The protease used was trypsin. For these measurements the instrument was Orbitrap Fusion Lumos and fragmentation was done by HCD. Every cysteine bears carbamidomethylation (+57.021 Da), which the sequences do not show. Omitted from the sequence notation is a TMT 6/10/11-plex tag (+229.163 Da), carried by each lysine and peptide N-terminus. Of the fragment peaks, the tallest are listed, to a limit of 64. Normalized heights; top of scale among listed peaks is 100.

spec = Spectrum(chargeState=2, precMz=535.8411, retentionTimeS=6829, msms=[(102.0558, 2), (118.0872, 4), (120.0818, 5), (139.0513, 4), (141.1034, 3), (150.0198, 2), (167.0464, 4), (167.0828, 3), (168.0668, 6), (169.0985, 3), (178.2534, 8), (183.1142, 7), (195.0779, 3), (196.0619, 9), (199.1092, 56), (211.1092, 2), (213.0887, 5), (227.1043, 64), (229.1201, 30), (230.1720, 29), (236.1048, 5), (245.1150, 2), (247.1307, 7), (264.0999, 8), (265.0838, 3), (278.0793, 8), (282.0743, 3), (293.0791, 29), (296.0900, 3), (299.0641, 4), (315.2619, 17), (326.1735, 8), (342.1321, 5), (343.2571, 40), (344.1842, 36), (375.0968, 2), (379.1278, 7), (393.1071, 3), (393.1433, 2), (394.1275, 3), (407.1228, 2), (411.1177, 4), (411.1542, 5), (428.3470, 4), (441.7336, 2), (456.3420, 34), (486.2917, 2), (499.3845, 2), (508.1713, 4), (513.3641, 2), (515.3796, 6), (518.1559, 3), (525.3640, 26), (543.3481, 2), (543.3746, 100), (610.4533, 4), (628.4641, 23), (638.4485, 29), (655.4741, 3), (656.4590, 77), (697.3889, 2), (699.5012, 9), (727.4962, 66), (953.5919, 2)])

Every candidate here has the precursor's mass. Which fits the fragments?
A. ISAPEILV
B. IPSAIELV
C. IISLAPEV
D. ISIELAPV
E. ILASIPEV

Result: C, IISLAPEV.

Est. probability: 0.99
Annotated peaks:
102.0558	imm E
118.0872	y1
141.1034	internal-AP-CO
169.0985	internal-AP
199.1092	internal-PE-CO
227.1043	internal-PE
229.1201	y2-H2O
230.1720	tag ion
247.1307	y2
315.2619	a1
326.1735	y3-H2O
343.2571	b1
344.1842	y3
428.3470	a2
456.3420	b2
515.3796	a3
525.3640	b3-H2O
543.3746	b3
628.4641	a4
638.4485	b4-H2O
656.4590	b4
699.5012	a5
727.4962	b5
953.5919	b7